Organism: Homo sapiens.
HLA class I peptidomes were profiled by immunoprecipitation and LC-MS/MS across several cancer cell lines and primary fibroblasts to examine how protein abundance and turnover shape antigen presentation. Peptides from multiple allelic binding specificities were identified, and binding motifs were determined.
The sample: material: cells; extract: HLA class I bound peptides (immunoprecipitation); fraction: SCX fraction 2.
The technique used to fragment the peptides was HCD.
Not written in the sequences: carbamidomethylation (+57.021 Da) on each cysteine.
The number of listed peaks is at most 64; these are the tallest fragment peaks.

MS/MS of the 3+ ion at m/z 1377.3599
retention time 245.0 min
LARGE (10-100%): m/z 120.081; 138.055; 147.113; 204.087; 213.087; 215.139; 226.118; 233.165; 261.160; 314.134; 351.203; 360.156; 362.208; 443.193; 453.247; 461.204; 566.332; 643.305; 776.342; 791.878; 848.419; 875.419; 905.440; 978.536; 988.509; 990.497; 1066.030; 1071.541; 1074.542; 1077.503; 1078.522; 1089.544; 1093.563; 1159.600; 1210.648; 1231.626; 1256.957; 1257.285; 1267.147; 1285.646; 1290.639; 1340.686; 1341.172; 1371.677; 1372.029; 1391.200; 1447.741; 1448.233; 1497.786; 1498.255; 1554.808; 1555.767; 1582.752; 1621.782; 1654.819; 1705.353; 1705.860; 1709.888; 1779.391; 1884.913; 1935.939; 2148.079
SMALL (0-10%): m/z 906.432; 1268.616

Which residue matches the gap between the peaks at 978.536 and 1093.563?
The observed gap, 115.027, agrees with the residue mass of aspartate (D), 115.027.

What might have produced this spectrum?
FLTPDFTSLDVLTFAGSGIPAGINIPNYDDLRQTEGFK
Chance of being right: 99%
Alternatives: none found

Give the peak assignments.
147.11 (y(1)+ +K); 351.20 (y(3)+ +GF); 978.54 (y(8)+); 1093.56 (y(9)+ +D); 1371.68 (y(11)+ +YD); 1582.75 (y(13)+ +PN); 791.88 (y(13)++); 848.42 (y(14)++ +I); 905.44 (y(15)++ +N); 990.50 (y(17)++ +GI); 2148.08 (y(19)+ +PA); 1074.54 (y(19)++); 1159.60 (y(21)++ +GI); 1231.63 (y(23)++ +GS); 1267.15 (y(24)++ +A); 1340.69 (y(25)++ +F); 1391.20 (y(26)++ +T); 1447.74 (y(27)++ +L); 1554.81 (y(29)++ +DV); 1654.82 (y(31)++ +SL); 1705.35 (y(32)++ +T); 1256.96 (y(35)+++ +PDF); 261.16 (b(2)+ +FL); 362.21 (b(3)+ +T); 1066.03 (y(19)-NH3++); 233.17 (a(2)+); 213.09 (internal PD); 215.14 (internal LT); 226.12 (internal PAG); 314.13 (internal TPD); 360.16 (internal PDF); 453.25 (internal PAGIN); 461.20 (internal TPDF); 566.33 (internal PAGINI); 120.08 (imm F); 1257.29 (y(35)+++ iso1); 1448.23 (y(27)++ iso1); 1705.86 (y(32)++ iso1)